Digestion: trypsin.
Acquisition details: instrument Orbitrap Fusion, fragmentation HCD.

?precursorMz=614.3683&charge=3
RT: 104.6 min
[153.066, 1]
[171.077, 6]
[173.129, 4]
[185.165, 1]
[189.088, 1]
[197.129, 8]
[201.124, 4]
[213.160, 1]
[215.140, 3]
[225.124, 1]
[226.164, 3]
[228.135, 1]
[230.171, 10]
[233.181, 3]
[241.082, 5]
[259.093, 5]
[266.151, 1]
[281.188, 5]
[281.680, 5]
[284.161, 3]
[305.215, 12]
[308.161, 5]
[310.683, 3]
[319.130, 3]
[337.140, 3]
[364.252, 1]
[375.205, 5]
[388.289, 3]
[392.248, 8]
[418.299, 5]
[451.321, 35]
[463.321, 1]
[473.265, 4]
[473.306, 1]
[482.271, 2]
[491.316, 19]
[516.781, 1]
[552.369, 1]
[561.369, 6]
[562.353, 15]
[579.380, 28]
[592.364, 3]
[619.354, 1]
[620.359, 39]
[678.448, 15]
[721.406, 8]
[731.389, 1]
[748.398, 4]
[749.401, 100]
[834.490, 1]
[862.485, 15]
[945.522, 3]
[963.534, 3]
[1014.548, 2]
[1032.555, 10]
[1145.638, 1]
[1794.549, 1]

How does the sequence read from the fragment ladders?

Converting the precursor at m/z 614.3683 (3+) to neutral mass gives 1840.083 Da.

y series from the C-terminal end, starting value H2O + H+ (19.018):
y1 451.321: +432.303 = K(+304.21)
y2 579.380: +128.059 = Q
y3 678.448: +99.068 = V
Between the last y ion and the whole peptide (MH+): 1162.64 = residues not identified by this step

b fragments, read from the N-terminus, starting with one proton (1.007):
b1 392.248: +391.241 = S with the terminal +304.21
b2 491.316: +99.068 = V
b3 620.359: +129.043 = E
b4 749.401: +129.042 = E
b5 862.485: +113.084 = L/I
b6 963.534: +101.049 = T

b 963.534 plus y 678.448 differs from the neutral mass plus two protons by 200.12 = a gap consistent with L/I + S, or T + V

That gives [+304.2071]-SVEELT[200.12 Da]VQK[+304.2071]; these steps do not settle the rest. Any L could be I.

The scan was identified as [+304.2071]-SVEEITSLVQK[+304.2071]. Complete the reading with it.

SL accounts for the 200.12 gap (calc. 200.116).
The peptide's calculated mass is 1840.080 Da.

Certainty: confident
Peak identities:
451.321,y1
226.164,y1++
579.380,y2
678.448,y3
392.248,b1
491.316,b2
620.359,b3
749.401,b4
862.485,b5
963.534,b6
561.369,y2-H2O
562.353,y2-NH3
281.680,y2-NH3++
473.306,b2-H2O
731.389,b4-H2O
945.522,b6-H2O
1032.555,b7-H2O
1145.638,b8-H2O
364.252,a1
463.321,a2
592.364,a3
721.406,a4
834.490,a5
171.077,internal TS-H2O
173.129,internal SL-CO
185.165,internal LV-CO
189.088,internal TS
197.129,internal IT-H2O
201.124,internal SL
213.160,internal LV
215.140,internal IT
228.135,internal VQ
241.082,internal EE-H2O
259.093,internal EE
305.215,cleaved tag